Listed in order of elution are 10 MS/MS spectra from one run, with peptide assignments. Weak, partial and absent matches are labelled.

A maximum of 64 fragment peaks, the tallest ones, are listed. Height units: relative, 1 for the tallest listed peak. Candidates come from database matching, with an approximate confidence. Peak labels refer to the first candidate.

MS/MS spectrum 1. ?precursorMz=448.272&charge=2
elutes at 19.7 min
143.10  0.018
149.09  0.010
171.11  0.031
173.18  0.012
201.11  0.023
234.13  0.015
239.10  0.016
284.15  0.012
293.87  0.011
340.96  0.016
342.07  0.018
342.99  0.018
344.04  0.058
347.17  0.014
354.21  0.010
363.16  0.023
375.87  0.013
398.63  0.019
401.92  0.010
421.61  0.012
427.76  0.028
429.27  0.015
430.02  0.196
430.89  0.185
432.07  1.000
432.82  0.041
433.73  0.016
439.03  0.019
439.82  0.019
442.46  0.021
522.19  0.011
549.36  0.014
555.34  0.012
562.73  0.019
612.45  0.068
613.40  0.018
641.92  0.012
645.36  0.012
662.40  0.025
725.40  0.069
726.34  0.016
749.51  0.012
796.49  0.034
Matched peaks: -
Top hit: not identified

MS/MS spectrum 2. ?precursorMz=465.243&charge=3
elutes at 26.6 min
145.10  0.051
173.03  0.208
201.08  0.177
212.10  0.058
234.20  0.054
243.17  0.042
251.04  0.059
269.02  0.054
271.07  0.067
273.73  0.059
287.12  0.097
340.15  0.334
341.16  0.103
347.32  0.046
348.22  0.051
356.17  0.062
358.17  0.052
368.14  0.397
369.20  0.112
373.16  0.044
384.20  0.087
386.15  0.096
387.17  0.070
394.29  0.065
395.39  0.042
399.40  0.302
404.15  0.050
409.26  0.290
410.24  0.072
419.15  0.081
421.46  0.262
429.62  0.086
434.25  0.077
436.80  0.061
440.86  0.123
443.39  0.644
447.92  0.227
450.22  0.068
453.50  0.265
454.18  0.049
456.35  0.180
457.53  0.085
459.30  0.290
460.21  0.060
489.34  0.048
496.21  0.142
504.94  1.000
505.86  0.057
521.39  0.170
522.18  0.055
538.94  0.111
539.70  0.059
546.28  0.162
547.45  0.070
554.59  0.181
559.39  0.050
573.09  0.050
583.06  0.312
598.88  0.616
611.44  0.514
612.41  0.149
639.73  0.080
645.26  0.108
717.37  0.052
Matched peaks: y(7)^2 440.86; y(8)^2 +Q 504.94; y(9)^2 +V 554.59; y(10)^2 +G 583.06; y(11)^2 +G 611.44; y(12)^2 +G 639.73; b(2) +DG 173.03; b(4) +GG 287.12; b(5) +V 386.15; b(11)^2 546.28; y(3)-H2O 384.20; b(3)-H2O 212.10; b(5)-H2O 368.14; a(2) 145.10; p-H2O^3 459.30; b(5)-H2O M+1 369.20
Top hit: DGGGVQETFTVRK - fairly confident, 85% or another sequence or form - doubtful, 15%
PTMs: none | Elemental formula: C59H96N18O21 | Source protein: Large ribosomal subunit protein bL19 (rplS, U1EUT1) | Position in protein: 51-63

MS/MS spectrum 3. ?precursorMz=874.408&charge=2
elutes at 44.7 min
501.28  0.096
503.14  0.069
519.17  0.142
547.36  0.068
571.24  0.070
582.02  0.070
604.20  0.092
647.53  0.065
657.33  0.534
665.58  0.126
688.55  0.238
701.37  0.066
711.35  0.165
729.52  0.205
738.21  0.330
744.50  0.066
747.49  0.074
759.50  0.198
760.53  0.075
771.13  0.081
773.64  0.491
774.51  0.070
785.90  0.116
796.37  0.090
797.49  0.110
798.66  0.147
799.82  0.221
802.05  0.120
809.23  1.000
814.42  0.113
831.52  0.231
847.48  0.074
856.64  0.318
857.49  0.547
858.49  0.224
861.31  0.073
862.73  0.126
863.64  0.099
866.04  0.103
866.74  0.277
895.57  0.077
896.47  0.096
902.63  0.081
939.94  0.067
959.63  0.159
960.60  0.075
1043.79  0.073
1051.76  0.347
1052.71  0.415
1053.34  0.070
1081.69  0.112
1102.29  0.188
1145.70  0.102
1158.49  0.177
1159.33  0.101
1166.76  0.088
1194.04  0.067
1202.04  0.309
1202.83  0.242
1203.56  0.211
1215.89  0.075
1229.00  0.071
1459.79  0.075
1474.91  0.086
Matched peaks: -
Top hit: unassigned

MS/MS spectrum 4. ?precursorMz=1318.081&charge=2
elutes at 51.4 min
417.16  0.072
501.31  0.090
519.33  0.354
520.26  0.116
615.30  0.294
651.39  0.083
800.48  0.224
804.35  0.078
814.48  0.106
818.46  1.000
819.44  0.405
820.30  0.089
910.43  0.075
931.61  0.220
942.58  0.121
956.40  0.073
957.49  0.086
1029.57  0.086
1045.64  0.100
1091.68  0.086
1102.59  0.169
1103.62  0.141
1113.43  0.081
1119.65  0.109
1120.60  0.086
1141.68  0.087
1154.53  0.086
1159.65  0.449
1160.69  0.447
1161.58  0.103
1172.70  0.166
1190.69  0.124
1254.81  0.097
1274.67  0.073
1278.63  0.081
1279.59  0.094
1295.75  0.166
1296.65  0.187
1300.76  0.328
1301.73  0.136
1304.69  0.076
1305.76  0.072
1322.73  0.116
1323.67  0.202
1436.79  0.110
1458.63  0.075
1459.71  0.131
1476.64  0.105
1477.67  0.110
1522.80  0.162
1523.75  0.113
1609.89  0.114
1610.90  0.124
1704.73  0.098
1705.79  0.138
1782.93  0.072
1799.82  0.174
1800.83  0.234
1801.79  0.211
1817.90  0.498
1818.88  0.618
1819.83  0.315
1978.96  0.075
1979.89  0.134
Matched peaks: -
Top hit: no reliable match

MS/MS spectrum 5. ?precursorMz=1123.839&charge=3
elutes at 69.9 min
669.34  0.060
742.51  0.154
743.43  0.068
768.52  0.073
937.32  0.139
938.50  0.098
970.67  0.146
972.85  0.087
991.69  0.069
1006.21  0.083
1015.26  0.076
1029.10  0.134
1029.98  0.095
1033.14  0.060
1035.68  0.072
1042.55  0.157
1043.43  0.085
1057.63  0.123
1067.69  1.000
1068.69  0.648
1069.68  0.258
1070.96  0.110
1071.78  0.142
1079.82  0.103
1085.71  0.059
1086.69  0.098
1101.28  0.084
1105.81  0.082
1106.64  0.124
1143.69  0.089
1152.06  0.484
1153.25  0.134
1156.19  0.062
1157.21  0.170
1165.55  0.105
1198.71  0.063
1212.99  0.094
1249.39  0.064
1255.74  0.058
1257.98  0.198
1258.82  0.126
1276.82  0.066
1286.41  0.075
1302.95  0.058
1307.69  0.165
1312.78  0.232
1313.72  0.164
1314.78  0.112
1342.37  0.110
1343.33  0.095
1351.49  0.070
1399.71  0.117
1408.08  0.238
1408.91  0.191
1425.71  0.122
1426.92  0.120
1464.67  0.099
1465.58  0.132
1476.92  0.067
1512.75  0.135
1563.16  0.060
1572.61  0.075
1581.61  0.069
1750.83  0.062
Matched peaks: -
Top hit: none found

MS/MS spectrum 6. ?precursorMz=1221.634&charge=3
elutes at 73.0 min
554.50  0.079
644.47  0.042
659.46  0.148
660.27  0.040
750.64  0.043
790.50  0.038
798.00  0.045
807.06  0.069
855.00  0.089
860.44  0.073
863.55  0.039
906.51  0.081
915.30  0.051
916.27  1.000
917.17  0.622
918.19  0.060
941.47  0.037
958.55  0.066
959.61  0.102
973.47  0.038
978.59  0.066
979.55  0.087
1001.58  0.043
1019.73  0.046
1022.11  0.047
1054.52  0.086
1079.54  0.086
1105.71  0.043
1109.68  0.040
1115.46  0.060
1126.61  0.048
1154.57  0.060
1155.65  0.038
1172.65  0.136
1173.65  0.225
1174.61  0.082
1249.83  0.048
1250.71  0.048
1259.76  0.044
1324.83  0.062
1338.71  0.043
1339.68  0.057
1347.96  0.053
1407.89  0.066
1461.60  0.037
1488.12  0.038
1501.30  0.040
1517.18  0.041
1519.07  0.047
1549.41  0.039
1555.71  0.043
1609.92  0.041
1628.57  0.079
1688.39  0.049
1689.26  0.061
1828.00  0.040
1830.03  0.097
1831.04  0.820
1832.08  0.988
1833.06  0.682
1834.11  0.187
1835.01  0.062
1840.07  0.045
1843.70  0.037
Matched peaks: -
Top hit: unknown

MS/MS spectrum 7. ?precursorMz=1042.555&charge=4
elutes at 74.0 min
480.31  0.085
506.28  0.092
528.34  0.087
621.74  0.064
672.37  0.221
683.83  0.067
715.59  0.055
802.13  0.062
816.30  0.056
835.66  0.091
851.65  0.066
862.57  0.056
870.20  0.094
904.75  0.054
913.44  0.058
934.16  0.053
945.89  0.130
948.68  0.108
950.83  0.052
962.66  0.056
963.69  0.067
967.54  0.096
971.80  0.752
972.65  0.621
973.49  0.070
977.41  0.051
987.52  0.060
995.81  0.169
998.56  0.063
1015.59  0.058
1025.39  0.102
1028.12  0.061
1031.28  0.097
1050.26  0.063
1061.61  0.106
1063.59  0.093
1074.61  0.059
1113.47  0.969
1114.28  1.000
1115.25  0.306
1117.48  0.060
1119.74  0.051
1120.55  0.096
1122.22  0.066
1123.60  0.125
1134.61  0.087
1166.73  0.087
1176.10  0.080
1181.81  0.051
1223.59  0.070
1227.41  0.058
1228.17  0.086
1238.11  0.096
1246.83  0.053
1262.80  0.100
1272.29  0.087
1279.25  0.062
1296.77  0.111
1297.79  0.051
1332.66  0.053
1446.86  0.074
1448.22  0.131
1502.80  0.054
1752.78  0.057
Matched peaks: -
Top hit: unknown

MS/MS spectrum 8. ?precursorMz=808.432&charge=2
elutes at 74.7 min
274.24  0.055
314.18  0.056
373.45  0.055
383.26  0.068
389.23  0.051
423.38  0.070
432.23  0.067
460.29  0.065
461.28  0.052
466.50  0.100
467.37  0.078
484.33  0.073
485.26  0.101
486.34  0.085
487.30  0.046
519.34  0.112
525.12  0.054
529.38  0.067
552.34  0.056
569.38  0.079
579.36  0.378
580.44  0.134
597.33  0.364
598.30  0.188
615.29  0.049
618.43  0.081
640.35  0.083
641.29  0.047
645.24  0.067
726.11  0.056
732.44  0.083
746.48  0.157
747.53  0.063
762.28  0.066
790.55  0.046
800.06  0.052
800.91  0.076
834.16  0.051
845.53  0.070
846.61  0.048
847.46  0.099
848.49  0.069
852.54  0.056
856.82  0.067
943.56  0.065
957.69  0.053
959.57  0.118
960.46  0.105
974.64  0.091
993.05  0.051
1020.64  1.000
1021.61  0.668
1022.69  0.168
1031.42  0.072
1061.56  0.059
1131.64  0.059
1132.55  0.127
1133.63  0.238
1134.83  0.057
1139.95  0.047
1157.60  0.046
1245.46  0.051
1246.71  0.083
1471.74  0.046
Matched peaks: -
Top hit: not identified

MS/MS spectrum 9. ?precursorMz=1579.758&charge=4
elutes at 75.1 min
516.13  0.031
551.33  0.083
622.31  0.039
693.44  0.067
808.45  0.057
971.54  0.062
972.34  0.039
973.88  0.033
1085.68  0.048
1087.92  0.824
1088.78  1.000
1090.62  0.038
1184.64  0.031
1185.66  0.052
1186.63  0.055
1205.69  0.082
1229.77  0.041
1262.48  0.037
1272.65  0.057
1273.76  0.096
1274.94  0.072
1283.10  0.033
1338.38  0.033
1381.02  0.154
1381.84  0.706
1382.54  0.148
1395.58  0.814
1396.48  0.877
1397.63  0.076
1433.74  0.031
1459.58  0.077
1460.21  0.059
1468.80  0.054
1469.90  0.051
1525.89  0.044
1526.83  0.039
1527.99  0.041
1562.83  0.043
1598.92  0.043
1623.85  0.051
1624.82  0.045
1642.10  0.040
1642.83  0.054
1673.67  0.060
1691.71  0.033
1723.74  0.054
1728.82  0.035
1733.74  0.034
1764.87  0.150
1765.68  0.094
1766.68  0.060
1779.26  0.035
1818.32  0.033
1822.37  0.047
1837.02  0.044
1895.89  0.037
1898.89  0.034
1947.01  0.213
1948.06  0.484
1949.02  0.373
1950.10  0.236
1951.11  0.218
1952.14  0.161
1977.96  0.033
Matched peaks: -
Top hit: unknown

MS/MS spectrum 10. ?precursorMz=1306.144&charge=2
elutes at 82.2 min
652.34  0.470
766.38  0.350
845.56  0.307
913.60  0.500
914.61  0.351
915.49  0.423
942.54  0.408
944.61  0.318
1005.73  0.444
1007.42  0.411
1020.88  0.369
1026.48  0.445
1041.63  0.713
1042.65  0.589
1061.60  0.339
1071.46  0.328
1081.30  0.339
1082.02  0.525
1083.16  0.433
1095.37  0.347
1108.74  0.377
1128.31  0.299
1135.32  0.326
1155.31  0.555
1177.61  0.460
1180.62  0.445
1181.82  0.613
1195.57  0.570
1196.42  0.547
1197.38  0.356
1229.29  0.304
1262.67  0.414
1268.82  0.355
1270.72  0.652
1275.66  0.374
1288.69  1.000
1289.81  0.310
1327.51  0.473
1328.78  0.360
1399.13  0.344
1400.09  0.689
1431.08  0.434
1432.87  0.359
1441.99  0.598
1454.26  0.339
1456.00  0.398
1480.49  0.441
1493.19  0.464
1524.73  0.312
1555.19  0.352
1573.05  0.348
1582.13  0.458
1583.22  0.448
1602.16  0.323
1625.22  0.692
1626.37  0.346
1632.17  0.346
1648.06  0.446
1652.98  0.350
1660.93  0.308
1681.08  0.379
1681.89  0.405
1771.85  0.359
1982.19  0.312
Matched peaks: -
Top hit: unassigned

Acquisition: Sampled organism(s): Cutibacterium granulosum DSM 20700. Peptides were produced with trypsin as the protease. Measured on Orbitrap Fusion Lumos (CID). Low-resolution MS/MS; allow 0.5 m/z on fragment masses.